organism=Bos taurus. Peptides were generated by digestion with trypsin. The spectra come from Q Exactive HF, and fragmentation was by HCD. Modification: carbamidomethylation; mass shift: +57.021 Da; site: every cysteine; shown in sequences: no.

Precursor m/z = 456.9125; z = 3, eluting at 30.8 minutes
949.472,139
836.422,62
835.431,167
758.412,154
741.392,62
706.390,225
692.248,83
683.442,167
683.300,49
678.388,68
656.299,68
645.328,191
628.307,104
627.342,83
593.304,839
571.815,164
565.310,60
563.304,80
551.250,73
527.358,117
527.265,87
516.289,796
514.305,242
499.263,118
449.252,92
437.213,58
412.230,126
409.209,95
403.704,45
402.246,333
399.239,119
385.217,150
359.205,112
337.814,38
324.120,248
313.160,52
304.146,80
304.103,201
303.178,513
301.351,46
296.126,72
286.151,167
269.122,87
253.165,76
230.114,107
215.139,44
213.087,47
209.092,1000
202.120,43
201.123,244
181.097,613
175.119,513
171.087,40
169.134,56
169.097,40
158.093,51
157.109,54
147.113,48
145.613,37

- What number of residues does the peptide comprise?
  Peptide length = 11 residues.

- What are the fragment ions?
  175.119 = y1 | 303.178 = y2 | 402.246 = y3 | 516.289 = y4 | 645.328 = y5 | 758.412 = y6 | 514.305 = y8 2+ | 571.815 = y9 2+ | 157.109 = y1-H2O | 158.093 = y1-NH3 | 286.151 = y2-NH3 | 385.217 = y3-NH3 | 499.263 = y4-NH3 | 628.307 = y5-NH3 | 741.392 = y6-NH3 | 449.252 = y7-NH3 2+ | 563.304 = y9-NH3 2+ | 209.092 = b2-H2O | 324.120 = b3-H2O | 593.304 = b5-H2O | 706.390 = b6-H2O | 835.431 = b7-H2O | 836.422 = b7-NH3 | 949.472 = b8-H2O | 213.087 = int(PD)

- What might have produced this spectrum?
  EPDLRLENVQR
Estimated confidence: confident

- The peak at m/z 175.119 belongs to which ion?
  Peak m/z 175.119 -> y1: the last residue (R), charge 1+.